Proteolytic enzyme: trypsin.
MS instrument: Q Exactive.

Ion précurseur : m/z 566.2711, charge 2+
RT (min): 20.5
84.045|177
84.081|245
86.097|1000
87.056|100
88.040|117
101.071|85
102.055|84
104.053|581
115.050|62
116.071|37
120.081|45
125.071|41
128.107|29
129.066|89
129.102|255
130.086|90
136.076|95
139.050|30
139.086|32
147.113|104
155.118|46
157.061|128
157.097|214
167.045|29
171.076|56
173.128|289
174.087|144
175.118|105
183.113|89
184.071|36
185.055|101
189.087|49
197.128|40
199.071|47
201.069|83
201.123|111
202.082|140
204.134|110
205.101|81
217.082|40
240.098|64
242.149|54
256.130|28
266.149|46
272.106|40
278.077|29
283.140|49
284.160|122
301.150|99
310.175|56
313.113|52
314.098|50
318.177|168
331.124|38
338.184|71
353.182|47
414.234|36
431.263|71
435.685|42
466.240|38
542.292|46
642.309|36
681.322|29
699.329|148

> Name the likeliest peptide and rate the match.
ISTMGTSGSYK, secure

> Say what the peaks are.
imm(K-17) (84.081), imm(L/I) (86.097), imm(M) (104.053), y1-18 (129.102), y1-17 (130.086), imm(Y) (136.076), y1 (147.113), ST-18 internal (171.076), a2 (173.128), b2-18 (183.113), ST internal (189.087), b2 (201.123), b3-18 (284.160), y2 (310.175), y6 (642.309), y7-18 (681.322), y7 (699.329)

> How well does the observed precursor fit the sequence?
By calculation the m/z is 566.2712, which means an error of -0.1 ppm.

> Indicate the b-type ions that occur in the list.
b2.

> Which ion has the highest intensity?
Peak at m/z 86.097, assigned imm(L/I): the immonium ion of leucine or isoleucine.

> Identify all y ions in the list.
y1, y2, y6 and y7.